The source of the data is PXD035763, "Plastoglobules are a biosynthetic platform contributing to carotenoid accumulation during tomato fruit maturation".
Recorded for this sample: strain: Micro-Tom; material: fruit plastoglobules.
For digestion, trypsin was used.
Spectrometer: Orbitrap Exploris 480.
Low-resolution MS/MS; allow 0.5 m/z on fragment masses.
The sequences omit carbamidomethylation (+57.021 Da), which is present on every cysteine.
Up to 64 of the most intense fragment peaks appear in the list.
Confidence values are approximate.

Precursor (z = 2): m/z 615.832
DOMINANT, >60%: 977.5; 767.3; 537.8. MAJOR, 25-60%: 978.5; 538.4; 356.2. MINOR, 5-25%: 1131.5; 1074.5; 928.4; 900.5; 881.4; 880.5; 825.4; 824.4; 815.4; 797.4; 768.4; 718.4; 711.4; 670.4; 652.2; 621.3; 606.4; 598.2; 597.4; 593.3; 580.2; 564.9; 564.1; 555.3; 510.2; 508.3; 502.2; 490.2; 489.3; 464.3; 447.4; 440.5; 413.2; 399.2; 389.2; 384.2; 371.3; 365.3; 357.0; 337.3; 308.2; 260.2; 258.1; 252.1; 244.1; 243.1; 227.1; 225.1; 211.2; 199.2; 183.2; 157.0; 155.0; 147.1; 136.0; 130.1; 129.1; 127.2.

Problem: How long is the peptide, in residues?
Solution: It contains 11 residues.

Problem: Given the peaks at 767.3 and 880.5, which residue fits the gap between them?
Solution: The gap comes to 113.2. The residue that fits is leucine or isoleucine (L/I), residue mass 113.1.

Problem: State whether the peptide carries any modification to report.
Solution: None.

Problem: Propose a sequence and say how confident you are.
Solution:
- VGPPLPCSYIK | firm

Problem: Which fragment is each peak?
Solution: 129.1 [a2 or y1-H2O], 136.0 [Y immonium], 147.1 [y1], 157.0 [b2], 243.1 [y2-NH3], 260.2 [y2], 384.2 [y6(2+)], 464.3 [b5], 489.3 [y8(2+)], 510.2 [y4], 537.8 [y9(2+)], 652.2 [y5-H2O], 670.4 [y5], 767.3 [y6], 768.4 [y6 iso1], 880.5 [y7], 881.4 [y7 iso1], 977.5 [y8], 978.5 [y8 iso1], 1074.5 [y9], 1131.5 [y10]

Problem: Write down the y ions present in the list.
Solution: y1, y2, y4, y5, y6, y7, y8, y9 and y10.

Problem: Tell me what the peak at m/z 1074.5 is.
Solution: At m/z 1074.5: y9, corresponding to the last 9 residues (PPLPCSYIK), charge 1+.

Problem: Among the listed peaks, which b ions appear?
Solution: b2 and b5.